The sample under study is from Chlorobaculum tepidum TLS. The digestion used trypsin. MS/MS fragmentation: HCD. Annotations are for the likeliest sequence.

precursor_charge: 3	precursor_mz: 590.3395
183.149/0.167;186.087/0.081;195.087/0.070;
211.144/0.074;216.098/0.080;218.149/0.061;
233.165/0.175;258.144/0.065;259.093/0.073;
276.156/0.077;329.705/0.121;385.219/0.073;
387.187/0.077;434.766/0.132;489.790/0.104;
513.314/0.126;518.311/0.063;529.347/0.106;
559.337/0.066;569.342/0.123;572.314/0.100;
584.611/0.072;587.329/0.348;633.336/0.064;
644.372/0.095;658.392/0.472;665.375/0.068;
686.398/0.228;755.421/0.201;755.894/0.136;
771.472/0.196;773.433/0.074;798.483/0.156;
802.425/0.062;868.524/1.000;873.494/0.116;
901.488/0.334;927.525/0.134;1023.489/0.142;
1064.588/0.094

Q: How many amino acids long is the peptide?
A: 15 residues in total.

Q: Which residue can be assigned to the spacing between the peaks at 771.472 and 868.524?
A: The peaks are 97.052 apart, matching proline (P) with residue mass 97.053.

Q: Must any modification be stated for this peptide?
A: Negative.

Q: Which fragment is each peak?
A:
m/z 183.15: internal-PI-CO
m/z 211.14: internal-PI
m/z 216.10: internal-SQ
m/z 434.77: y7++
m/z 489.79: y8-H2O++
m/z 529.35: y4
m/z 559.34: a5
m/z 587.33: b5
m/z 658.39: y5
m/z 686.40: b6
m/z 755.42: b7-H2O
m/z 771.47: y6
m/z 773.43: b7
m/z 868.52: y7
m/z 873.49: a8
m/z 901.49: b8

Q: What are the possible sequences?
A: IRGPYVSQPIEQLLR [99%]